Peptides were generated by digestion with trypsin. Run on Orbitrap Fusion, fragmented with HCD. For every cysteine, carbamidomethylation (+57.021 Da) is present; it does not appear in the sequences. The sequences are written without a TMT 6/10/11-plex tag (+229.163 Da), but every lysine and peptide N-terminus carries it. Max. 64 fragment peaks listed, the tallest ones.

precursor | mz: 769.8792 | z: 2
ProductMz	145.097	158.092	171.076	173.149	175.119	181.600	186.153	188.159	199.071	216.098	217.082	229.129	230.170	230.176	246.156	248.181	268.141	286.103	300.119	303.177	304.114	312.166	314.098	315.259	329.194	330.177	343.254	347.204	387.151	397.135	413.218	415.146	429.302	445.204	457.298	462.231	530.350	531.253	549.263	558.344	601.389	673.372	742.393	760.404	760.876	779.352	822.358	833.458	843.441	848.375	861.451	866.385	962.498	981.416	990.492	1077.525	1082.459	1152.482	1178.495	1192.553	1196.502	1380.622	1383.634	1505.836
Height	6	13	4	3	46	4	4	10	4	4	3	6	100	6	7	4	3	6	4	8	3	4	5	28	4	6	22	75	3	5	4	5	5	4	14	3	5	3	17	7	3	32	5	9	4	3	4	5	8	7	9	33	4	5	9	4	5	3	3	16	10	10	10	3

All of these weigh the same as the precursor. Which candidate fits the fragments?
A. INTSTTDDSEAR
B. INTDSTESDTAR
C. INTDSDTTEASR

INTDSTESDTAR, choice B. Totals of matched b and y ions: 11 for A, 19 for B and 13 for C.

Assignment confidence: 99%
Assignments: [(158.092, "y1-NH3"), (175.119, "y1"), (199.071, "int(TD-H2O)"), (216.098, "int(NT)"), (217.082, "int(TD)"), (229.129, "y2-NH3"), (230.170, "intact tag"), (246.156, "y2"), (286.103, "int(TDS-H2O)"), (304.114, "int(TDS)"), (315.259, "a1"), (329.194, "y3-H2O"), (330.177, "y3-NH3"), (343.254, "b1"), (347.204, "y3"), (429.302, "a2"), (445.204, "y4-NH3"), (457.298, "b2"), (462.231, "y4"), (530.350, "a3"), (531.253, "y5-H2O"), (549.263, "y5"), (558.344, "b3"), (673.372, "b4"), (742.393, "b5-H2O"), (760.404, "b5"), (760.876, "parent-H2O^2"), (779.352, "y7"), (833.458, "a6"), (843.441, "b6-H2O"), (848.375, "y8-H2O"), (861.451, "b6"), (866.385, "y8"), (962.498, "a7"), (981.416, "y9"), (990.492, "b7"), (1077.525, "b8"), (1082.459, "y10"), (1178.495, "y11-H2O"), (1192.553, "b9"), (1196.502, "y11")]